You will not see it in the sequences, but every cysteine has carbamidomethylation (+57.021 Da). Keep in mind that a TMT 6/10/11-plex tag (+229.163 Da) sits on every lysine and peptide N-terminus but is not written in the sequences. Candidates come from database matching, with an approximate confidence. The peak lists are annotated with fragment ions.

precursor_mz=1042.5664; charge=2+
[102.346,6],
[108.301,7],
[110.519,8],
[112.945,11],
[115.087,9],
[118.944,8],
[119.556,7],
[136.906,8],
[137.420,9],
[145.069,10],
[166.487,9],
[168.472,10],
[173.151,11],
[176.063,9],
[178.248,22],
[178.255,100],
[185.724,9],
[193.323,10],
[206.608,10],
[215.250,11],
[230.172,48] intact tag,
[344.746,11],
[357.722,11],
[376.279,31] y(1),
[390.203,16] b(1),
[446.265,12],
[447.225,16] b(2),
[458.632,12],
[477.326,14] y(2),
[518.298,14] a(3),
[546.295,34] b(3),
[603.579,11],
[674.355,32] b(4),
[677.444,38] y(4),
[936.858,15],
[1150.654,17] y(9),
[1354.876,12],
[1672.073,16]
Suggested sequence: CGVQLM(ox)GTSLDSITK (99%)
Mass error: +5.9 ppm
Measured neutral mass: 2083.118 Da
Residues the ladder does not order: L5-M6, G7-D11, S12-I13

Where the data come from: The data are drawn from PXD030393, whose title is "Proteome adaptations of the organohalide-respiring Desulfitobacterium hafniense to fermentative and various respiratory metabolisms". This one is from Desulfitobacterium hafniense DCB-2. The protease used was trypsin. The mass spectrometer used was Orbitrap Fusion Lumos, with HCD as the fragmentation method.